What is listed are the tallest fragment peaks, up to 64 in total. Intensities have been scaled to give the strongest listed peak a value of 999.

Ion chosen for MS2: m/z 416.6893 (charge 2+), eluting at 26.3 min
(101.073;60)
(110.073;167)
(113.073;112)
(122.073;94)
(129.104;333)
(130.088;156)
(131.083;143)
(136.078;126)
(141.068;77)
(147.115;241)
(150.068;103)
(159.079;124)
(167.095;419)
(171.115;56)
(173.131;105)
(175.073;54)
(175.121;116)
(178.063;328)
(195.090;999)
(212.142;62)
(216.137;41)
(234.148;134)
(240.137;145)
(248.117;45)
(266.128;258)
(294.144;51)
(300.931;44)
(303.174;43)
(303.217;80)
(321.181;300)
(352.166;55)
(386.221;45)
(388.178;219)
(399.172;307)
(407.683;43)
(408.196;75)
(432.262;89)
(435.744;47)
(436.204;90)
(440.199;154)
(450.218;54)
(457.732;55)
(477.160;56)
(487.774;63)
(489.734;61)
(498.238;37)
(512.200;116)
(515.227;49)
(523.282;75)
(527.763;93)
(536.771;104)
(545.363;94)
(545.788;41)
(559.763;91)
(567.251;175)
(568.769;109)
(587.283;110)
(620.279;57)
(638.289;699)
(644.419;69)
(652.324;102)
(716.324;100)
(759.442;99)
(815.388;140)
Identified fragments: y1 = 147.115; y2 = 234.148; y3 = 321.181; b4 = 512.200; y1-H2O = 129.104; y1-NH3 = 130.088; y2-H2O = 216.137; precursor-H2O++ = 407.683; Imm-H = 110.073
Match: MDHQSSK - 90%
Mods: none | Molecular formula: C32H53N11O13S | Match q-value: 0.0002 | Organism: Carnobacterium maltaromaticum | Neutral mass: 831.364 Da | Order not fixed by the main ion series: M1-Q4

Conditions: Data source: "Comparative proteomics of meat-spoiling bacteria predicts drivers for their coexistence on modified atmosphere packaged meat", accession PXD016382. Conditions of this sample: material: bacterial cells; medium: meat simulation medium; time: exponential growth phase. Cleavage enzyme: trypsin. Acquisition: HCD on Q Exactive HF-X.